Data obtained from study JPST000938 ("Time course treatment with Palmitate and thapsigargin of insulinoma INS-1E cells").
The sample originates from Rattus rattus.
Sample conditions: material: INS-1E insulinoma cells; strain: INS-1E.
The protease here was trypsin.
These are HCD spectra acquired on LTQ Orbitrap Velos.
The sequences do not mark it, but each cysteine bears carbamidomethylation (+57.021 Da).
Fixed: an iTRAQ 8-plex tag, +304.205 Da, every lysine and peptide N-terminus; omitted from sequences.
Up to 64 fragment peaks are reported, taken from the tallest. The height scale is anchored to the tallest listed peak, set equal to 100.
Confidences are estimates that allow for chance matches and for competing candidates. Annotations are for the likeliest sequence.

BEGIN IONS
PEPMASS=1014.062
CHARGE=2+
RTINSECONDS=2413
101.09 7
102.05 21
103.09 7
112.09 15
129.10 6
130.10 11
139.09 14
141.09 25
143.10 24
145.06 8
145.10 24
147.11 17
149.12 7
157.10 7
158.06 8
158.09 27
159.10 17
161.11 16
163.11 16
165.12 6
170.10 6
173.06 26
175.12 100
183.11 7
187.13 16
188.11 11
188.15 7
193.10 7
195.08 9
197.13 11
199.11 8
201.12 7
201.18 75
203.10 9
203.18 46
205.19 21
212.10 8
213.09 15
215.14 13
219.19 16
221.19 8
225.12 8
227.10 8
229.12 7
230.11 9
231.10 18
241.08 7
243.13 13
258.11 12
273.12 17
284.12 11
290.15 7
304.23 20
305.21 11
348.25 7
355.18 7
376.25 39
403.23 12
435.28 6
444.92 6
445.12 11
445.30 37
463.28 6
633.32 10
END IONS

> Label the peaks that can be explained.
175.12 -> y1; 376.25 -> b1; 158.09 -> y1-17; 102.05 -> immonium E; 273.12 -> y2-17; 112.09 -> immonium R-17; 403.23 -> y3; 305.21 -> whole tag; 633.32 -> y5; 348.25 -> a1; 290.15 -> y2; 435.28 -> a2; 463.28 -> b2

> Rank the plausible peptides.
ASKQELETELDR
Reliability: secure, 99%

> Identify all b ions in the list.
b1 and b2.

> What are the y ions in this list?
y1, y2, y3 and y5.

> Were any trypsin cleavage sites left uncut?
Missed after K3; count 1.

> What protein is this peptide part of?
Golgin subfamily A member 5 (Golga5, Q3ZU82, Rattus norvegicus), residues 523 to 534.